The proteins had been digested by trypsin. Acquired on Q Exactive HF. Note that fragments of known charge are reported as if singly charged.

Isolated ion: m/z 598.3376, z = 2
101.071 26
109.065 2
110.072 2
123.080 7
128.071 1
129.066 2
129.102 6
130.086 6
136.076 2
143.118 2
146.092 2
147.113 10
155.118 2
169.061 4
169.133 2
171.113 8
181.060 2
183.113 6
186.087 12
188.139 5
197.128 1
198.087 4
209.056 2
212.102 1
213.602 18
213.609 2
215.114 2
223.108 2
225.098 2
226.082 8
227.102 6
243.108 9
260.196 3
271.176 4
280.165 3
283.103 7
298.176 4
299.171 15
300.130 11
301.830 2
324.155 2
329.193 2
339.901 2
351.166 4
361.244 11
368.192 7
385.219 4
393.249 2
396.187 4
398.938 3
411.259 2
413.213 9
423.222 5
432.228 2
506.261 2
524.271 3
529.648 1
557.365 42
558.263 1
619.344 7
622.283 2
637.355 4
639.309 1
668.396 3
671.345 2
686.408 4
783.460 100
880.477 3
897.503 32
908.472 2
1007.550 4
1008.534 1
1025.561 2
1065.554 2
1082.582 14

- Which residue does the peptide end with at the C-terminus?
  Lysine [K].

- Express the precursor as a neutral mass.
  By the relation M = (m/z − 1.00728) × 2, M is 1194.661 Da.

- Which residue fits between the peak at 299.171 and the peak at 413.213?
  The interval measures 114.042 and matches asparagine (N), residue mass 114.043.

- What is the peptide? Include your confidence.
  IGQNPEPVTIK
Match confidence: near certain, 99%

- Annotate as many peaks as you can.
  101.07 (imm. Q); 129.10 (y1-H2O+); 130.09 (y1-NH3+); 143.12 (a2+); 147.11 (y1+); 169.13 (int(PV-CO)); 171.11 (b2+); 186.09 (int(GQ)); 197.13 (int(PV)); 212.10 (int(NP)); 215.11 (int(QN-CO)); 227.10 (int(PE)); 243.11 (int(QN)); 260.20 (y2+); 271.18 (a3+); 280.17 (int(PVT-H2O)); 298.18 (int(PVT)); 299.17 (b3+); 300.13 (int(GQN)); 324.16 (int(PEP)); 361.24 (y3+); 385.22 (a4+); 396.19 (b4-NH3+); 411.26 (int(PVTI)); 413.21 (b4+); 423.22 (int(PEPV)); 524.27 (int(PEPVT)); 557.37 (y5+); 622.28 (b6-NH3+); 637.36 (int(PEPVTI)); 639.31 (b6+); 668.40 (y6-H2O+); 686.41 (y6+); 783.46 (y7+); 880.48 (y8-NH3+); 897.50 (y8+); 1007.55 (y9-H2O+); 1008.53 (y9-NH3+); 1025.56 (y9+); 1065.55 (y10-NH3+); 1082.58 (y10+)

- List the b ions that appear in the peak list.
  b2, b3, b4 and b6.

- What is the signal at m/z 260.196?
  Ion y2+ is the peak at m/z 260.196: the last 2 residues (IK), charge 1+.